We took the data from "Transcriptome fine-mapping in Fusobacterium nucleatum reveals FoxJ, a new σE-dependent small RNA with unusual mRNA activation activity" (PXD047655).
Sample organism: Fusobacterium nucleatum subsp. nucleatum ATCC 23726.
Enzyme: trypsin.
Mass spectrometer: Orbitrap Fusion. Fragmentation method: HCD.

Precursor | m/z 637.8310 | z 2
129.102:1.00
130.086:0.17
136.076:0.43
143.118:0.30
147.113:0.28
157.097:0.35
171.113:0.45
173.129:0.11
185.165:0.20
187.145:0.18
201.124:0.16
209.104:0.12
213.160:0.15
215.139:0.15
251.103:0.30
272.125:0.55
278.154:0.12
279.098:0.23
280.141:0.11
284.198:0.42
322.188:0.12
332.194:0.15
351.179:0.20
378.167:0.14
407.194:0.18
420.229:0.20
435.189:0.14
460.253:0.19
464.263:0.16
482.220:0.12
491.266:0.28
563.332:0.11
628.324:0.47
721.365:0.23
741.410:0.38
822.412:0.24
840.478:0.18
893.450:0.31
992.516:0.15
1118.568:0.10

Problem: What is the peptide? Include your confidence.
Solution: GVDYVIHAAAMK (prob. 99%)

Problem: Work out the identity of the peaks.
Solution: 129.102 (a2); 272.125 (b3); 628.324 (y6); 136.076 (immonium Y); 741.410 (y7); 157.097 (b2); 251.103 (internal-DY-CO); 491.266 (y5); 147.113 (y1); 279.098 (internal-DY); 351.179 (internal-HAAA); 420.229 (y4); 185.165 (internal-VI-CO); 407.194 (a4); 840.478 (y8); 130.086 (y1-NH3); 213.160 (internal-VI); 378.167 (internal-VDY); 435.189 (b4); 209.104 (internal-HA); 278.154 (y2); 322.188 (internal-IHA); 280.141 (internal-HAA); 1118.568 (y10)

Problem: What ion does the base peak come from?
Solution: The annotation at m/z 129.102 is a2, which stands for the first 2 residues (GV), charge 1+, minus CO.